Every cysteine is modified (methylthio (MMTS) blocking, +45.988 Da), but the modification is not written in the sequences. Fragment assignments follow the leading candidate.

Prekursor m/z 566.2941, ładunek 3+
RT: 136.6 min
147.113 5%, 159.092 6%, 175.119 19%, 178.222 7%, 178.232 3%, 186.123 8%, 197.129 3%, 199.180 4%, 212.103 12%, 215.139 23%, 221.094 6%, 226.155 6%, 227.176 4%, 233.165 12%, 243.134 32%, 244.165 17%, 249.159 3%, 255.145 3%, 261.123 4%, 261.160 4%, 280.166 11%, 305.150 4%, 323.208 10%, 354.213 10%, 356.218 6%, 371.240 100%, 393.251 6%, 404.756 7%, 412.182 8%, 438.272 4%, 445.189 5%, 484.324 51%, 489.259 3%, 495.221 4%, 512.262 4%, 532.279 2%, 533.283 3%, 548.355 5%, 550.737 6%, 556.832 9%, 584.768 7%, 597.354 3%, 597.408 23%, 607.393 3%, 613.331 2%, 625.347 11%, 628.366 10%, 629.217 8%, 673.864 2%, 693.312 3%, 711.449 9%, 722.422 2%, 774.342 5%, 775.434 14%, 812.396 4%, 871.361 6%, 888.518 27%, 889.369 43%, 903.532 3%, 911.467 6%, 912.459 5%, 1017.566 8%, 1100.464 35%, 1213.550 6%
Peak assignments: 175.119 y1 +R | 371.240 y3 +PV | 186.123 y3++ | 484.324 y4 +I | 597.408 y5 +I | 711.449 y6 +N | 404.756 y7++ +P | 261.160 b2 +FI | 512.262 b4 +NH | 625.347 b5 +L | 774.342 b6 +C | 889.369 b7 +D | 445.189 b7++ | 1100.464 b9 +PN | 550.737 b9++ | 1213.550 b10 +I | 354.213 y3-NH3 | 871.361 b7-H2O | 233.165 a2 | 597.354 a5 | 197.129 int. PV | 199.180 int. II-CO | 212.103 int. PN | 227.176 int. II | 438.272 int. PNII
Proposed sequence: FINHLCDPNIIPVR, 99%
Mods: only the fixed ones; Formula: C76H121N21O19S2; Theoretical neutral mass: 1695.8589 Da; Bonds covered: 10 of 13; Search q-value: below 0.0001; From protein: Histone-lysine N-methyltransferase EHMT2 (Ehmt2, Q9Z148); Species: Mus musculus

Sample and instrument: Origin (species): Mus musculus. Recorded for this sample: strain: TSGFP trophoblast stem cell line; material: trophoblast stem cells; genotype: Tbl1x-3xFlag overexpression; treatment: PD0325901; dose: 3 µM; extract: anti-FLAG co-immunoprecipitation of nuclear extract, on-bead digest; method: Orbitrap Fusion Lumos. The proteins had been digested by trypsin. Fragmentation mode: HCD.